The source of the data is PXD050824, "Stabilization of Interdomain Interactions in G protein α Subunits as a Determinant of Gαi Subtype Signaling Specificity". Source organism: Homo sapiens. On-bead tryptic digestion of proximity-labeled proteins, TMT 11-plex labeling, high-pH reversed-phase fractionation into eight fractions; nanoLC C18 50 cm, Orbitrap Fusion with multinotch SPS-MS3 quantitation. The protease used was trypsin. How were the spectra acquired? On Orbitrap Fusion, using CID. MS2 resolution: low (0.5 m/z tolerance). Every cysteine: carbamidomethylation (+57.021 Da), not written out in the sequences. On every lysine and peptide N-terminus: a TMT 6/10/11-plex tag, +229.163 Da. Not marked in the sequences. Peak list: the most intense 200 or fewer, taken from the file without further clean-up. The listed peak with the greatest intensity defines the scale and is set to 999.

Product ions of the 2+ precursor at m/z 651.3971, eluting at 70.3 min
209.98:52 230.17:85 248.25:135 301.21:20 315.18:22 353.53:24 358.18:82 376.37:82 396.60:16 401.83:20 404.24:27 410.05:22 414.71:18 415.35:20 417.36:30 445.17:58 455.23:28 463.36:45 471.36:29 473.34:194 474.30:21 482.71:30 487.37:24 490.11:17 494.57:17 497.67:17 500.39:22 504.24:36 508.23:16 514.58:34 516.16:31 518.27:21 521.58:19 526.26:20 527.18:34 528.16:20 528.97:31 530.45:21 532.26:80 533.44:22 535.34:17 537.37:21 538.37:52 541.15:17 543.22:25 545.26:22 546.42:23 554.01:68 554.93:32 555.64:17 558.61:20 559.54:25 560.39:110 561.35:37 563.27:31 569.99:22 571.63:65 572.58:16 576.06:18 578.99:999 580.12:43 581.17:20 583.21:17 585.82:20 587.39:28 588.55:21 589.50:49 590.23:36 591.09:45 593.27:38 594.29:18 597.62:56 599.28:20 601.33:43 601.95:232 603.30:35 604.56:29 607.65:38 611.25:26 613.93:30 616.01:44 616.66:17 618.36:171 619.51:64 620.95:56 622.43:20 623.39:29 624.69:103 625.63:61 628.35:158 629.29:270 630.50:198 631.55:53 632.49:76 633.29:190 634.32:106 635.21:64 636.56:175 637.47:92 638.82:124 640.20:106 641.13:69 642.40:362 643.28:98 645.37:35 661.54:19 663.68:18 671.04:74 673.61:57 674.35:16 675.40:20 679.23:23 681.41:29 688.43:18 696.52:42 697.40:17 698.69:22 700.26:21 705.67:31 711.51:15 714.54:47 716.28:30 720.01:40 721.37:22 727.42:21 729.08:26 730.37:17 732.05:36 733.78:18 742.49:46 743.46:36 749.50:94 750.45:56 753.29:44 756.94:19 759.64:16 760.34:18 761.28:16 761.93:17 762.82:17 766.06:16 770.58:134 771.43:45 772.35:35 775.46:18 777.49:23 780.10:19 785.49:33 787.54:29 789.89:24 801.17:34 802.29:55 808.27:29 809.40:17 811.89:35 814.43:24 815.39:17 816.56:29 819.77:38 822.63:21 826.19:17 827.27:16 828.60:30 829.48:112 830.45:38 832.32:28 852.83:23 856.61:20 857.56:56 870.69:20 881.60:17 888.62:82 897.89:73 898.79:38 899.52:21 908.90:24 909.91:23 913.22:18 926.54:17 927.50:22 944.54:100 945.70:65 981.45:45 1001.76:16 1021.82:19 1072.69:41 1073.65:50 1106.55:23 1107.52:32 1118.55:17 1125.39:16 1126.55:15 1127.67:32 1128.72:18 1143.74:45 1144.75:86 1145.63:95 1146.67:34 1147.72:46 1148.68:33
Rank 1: QSSPISPK
Certainty: near certain, 99%
Elemental formula: C52[13C]8H102N12[15N]2O17 | Theoretical neutral mass: 1300.7756 Da | Precursor mass error: +3.1 ppm | Intensity explained: 19% | Bond coverage: 7 of 7 | Species: Homo sapiens | Observed mass: 1300.780 Da
Fragment ions: 358.18 [b1]; 376.37 [y1]; 473.34 [y2]; 474.30 [y2 iso1]; 532.26 [b3]; 533.44 [b3 iso1]; 560.39 [y3]; 561.35 [y3 iso1]; 629.29 [b4]; 642.40 [prec-H2O^2]; 742.49 [b5]; 770.58 [y5]; 771.43 [y5 iso1]; 829.48 [b6]; 830.45 [b6 iso1]; 857.56 [y6]; 944.54 [y7]; 945.70 [y7 iso1]